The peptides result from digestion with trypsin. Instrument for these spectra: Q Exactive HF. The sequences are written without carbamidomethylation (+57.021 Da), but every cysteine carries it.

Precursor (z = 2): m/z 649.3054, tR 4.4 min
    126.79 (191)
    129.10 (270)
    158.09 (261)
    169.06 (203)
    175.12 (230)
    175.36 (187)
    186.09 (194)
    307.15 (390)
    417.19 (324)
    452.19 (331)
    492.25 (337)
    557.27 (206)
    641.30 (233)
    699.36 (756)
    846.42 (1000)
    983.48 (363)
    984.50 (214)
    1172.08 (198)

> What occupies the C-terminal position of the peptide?
R, that is, arginine.

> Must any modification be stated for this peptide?
No, there is none to report.

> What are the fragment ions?
175.12 y1
699.36 y6
846.42 y7
983.48 y8
492.25 y8 2+
186.09 b2
452.19 b4
169.06 b2-NH3
158.09 a2

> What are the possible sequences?
NAEHFSHNSVR
Estimated confidence: 0.99

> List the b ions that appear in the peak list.
b2 and b4.